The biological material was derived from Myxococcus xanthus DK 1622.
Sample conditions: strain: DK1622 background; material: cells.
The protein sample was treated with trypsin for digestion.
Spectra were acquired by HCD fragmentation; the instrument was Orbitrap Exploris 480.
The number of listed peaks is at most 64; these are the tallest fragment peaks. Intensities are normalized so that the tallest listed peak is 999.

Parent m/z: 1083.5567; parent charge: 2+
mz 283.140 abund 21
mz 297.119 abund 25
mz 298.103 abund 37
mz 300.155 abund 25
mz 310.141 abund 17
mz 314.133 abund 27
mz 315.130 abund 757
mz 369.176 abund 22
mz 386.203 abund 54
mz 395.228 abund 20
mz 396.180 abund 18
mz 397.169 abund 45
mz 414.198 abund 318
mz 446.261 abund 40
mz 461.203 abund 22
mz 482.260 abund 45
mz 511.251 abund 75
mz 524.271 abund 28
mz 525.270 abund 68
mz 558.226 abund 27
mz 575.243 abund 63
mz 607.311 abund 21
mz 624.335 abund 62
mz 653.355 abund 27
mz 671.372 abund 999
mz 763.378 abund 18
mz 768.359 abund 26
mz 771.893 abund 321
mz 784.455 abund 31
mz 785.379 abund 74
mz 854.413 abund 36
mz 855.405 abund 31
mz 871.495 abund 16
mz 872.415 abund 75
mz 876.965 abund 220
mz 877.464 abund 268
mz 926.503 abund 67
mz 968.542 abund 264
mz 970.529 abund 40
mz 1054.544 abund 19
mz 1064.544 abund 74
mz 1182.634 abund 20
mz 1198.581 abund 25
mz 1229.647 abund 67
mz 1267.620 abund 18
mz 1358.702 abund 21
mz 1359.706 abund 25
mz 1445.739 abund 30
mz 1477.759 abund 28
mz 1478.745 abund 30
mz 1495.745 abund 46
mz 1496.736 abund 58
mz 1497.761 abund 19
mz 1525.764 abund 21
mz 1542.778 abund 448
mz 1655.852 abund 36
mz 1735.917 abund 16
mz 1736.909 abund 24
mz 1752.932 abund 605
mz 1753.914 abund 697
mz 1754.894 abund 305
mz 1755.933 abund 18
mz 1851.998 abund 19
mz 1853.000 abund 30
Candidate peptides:
1. NAEVPLPSEFNPSIPQGLEK [near certain]
Molecular formula: C97H152N24O32
Theoretical neutral mass: 2165.1004 Da
Precursor error: -0.7 ppm
Explained intensity: 75%
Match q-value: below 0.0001
Protein match: Serine/threonine protein kinase (MXAN_4700, Q1D3A7)
Observed mass: 2165.099 Da
Stretches of unproven order: N1-E3, F10-N11, P15-Q16, G17-K20
Explained peaks: 283.140 internal-PQG | 297.119 b3-H2O | 298.103 b3-NH3 | 300.155 internal-AEV | 314.133 internal-PSE | 315.130 b3 | 386.203 a4 | 395.228 internal-PLPS | 397.169 b4-NH3 | 414.198 b4 | 446.261 y4 | 461.203 internal-PSEF | 511.251 b5 | 524.271 internal-PLPSE | 525.270 internal-PQGLE | 575.243 internal-PSEFN | 607.311 b6-NH3 | 624.335 b6 | 653.355 y6-H2O | 671.372 y6 | 763.378 y14-NH3²⁺ | 771.893 y14²⁺ | 784.455 y7 | 871.495 y8 | 876.965 y16²⁺ | 877.464 y16²⁺ isotope | 926.503 y17²⁺ | 968.542 y9 | 1198.581 b11 | 1229.647 y11 | 1358.702 y12 | 1359.706 y12 isotope | 1445.739 y13 | 1495.745 b14 | 1525.764 y14-NH3 | 1542.778 y14 | 1655.852 y15 | 1752.932 y16 | 1851.998 y17 | 1853.000 y17 isotope